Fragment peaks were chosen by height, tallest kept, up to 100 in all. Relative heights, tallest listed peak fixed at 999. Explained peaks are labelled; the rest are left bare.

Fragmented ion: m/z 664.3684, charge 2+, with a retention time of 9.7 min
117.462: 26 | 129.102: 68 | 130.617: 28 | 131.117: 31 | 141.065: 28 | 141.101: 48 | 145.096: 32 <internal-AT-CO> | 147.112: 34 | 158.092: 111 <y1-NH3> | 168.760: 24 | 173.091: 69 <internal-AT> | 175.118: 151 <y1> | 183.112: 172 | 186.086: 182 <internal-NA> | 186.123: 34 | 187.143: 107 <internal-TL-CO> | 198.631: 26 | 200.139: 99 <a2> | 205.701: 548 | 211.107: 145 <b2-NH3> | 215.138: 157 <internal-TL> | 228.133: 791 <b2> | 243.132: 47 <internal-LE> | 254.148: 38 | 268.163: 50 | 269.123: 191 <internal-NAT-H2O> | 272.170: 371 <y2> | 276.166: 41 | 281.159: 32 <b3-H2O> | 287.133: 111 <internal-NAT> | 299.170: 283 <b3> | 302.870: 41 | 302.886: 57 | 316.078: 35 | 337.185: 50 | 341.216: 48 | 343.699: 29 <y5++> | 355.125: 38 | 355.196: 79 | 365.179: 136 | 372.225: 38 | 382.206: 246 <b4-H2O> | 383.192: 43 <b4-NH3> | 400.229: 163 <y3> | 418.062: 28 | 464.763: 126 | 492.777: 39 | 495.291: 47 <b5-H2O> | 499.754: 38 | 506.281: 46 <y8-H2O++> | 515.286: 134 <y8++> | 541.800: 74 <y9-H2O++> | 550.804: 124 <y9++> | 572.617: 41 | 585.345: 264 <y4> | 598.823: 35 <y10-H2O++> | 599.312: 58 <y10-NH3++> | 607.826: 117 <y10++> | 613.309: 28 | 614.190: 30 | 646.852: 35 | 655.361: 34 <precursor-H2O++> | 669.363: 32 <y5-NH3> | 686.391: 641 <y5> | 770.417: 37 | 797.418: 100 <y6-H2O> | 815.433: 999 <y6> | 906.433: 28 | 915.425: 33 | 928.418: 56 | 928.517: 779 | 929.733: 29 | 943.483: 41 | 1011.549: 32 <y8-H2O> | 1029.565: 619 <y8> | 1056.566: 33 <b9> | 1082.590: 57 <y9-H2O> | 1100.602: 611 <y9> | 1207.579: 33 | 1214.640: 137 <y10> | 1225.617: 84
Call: INATLETK(+57.02)QPR (90%)
Formula: C56H98N18O19; Share of listed intensity explained: 70%; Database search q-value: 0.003; Observed mass: 1326.722 Da; Order not shown by the fragments: T4-L5

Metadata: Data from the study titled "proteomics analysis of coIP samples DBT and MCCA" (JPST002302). In terms of species, the sample is from Mus musculus. Recorded for this sample: genotype: wild type; treatment: anti-DBT antibody pull-down. The peptides result from digestion with trypsin. Run on Q Exactive, fragmented with HCD.